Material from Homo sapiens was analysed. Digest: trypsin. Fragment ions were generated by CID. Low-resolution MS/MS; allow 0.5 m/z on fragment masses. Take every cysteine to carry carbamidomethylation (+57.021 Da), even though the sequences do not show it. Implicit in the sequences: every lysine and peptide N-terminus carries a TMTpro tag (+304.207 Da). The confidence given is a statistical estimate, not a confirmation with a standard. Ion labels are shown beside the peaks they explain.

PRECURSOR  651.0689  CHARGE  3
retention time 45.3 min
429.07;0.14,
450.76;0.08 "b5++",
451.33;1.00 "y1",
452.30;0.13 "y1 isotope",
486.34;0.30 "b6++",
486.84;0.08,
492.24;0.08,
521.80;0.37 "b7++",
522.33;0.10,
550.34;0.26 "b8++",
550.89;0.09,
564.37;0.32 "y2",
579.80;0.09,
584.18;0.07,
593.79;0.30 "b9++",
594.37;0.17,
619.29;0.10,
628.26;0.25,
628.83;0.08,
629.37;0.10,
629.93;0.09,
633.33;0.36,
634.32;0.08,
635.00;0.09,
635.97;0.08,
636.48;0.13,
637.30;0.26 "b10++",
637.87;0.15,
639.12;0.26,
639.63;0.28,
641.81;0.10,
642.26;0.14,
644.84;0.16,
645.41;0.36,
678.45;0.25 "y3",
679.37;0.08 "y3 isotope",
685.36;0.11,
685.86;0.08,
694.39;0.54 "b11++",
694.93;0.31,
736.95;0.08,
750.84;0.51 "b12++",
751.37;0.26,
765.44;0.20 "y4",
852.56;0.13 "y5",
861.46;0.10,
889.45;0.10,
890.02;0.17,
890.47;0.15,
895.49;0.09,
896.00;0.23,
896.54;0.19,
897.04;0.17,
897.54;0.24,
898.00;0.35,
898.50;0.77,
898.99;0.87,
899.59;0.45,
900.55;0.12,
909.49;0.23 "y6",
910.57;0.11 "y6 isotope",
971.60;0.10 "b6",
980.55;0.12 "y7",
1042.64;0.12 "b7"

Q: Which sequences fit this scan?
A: RVIQVAAGSSNLK 99%

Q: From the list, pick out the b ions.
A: b5, b6, b7, b8, b9, b10, b11 and b12.